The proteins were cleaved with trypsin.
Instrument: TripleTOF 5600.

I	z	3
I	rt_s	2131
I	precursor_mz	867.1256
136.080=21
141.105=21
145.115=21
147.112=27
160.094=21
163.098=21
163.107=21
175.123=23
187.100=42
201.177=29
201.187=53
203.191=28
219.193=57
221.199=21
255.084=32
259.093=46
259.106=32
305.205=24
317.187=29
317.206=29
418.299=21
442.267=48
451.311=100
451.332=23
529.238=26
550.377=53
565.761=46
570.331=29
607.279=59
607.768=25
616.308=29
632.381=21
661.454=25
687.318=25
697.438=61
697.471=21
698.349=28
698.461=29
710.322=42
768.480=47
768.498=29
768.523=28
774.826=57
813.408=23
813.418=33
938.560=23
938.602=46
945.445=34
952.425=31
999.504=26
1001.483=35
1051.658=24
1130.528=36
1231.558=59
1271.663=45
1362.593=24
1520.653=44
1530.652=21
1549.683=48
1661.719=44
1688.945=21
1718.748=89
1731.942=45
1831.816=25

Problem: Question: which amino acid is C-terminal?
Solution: K, lysine.

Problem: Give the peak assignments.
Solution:
y1 +K(itraq8): 451.311
y2 +V: 550.377
y3 +F: 697.438
y4 +A: 768.498
y6 +GL: 938.602
y7 +L: 1051.658
b1 +(itraq8)-H: 442.267
b2 +Q: 570.331
b4 +QD: 813.418
b6 +MG: 1001.483
b7 +E: 1130.528
b7^2: 565.761
b8 +T: 1231.558
b9 +M: 1362.593
b10^2 +G: 710.322
b11^2 +E: 774.826
b12 +L: 1661.719
b13 +G: 1718.748
b14 +L: 1831.816
b8-18^2: 607.279
b8-17^2: 607.768
b11-18: 1530.652

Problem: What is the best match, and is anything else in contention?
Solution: (itraq8)-HQQDMGETMGELGLAFVK(itraq8)
Match confidence: 99%

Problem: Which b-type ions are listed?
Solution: b1, b2, b4, b6, b7, b8, b9, b10, b11, b12, b13 and b14.

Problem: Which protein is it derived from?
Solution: PX domain-containing protein (Ahy_B07g088085, A0A444YDM6), residues 344 to 361 (other genes whose proteins hold it: 1).

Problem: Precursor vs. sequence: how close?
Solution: Error in ppm: +5.9 (calculated m/z 867.1205).